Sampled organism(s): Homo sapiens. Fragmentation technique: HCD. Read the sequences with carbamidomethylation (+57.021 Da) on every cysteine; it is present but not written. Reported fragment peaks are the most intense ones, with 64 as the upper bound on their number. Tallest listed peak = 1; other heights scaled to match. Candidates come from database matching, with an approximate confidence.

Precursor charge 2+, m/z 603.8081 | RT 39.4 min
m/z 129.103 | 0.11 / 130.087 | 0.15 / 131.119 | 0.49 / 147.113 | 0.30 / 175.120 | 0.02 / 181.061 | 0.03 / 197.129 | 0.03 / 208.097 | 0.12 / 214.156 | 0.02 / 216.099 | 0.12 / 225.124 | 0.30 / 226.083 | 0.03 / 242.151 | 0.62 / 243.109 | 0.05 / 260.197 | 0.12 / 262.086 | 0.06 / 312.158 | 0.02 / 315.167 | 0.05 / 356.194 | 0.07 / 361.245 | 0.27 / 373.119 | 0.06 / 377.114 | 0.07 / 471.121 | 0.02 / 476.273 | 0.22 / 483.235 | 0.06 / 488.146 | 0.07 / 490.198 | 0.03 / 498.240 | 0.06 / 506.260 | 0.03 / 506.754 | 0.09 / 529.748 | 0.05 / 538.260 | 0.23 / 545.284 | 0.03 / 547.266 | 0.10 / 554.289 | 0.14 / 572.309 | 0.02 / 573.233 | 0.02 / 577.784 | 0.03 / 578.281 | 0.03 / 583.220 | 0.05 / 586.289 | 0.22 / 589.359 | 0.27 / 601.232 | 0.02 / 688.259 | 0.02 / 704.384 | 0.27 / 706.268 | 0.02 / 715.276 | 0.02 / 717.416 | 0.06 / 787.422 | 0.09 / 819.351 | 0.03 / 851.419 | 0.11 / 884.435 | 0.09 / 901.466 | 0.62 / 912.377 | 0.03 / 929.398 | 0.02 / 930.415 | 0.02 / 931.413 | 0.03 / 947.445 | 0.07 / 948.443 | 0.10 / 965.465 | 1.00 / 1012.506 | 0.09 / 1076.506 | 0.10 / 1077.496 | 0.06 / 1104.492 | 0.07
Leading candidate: LQNM(ox)DLDTIK
Posterior probability: 0.99
Runners-up: -
Modified residues: oxidation on M4
Theoretical neutral mass: 1205.5962 Da
Protein's organism: Homo sapiens
Order not shown by the fragments: none
Assignments: y8 (965.465), y8-CH4SO (901.466), b2 (242.151), b2-NH3 (225.124), y1 (147.113), y3 (361.245), y6 (704.384), y5 (589.359), y9-H2O^2+ (538.260), y4 (476.273), y1-NH3 (130.087), y2 (260.197), y7 (851.419), y1-H2O (129.103), y8-NH3 (948.443), y9^2+ (547.266), y9-NH3 (1076.506), y7-CH4SO (787.422), y8-H2O (947.445), internal NM(ox)D (377.114), b3 (356.194), internal NM(ox) (262.086), y8^2+ (483.235), internal QN (243.109), internal NM(ox)DL (490.198), a2 (214.156), b5-NH3 (601.232), b8-H2O (929.398)